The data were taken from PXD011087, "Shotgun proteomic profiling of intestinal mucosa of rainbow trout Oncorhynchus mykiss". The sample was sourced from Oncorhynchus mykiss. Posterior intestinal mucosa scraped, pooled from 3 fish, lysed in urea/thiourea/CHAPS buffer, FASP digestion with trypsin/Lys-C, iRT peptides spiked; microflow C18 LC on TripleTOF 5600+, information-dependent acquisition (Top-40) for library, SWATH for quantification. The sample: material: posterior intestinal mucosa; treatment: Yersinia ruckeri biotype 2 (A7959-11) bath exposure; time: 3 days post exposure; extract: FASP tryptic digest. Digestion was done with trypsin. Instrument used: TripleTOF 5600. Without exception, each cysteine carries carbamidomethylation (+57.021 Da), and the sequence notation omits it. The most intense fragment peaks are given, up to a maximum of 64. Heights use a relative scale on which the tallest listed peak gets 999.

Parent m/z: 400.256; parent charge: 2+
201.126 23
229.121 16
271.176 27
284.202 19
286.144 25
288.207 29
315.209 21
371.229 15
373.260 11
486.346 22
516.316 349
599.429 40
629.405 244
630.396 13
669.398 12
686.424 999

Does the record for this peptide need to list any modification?
No, nothing to report.

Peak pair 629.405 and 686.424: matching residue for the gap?
The spacing comes out at 57.019. That corresponds to glycine (G), residue mass 57.021.

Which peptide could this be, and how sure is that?
1) IGIDIIR: 95%

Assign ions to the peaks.
288.207: y2 | 516.316: y4 | 629.405: y5 | 315.209: y5^2+ | 686.424: y6 | 284.202: b3 | 271.176: y2-NH3 | 669.398: y6-NH3 | 201.126: int ID-CO | 229.121: int ID | 286.144: int GID

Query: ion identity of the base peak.
Peak m/z 686.424 -> y6: the last 6 residues (GIDIIR), charge 1+.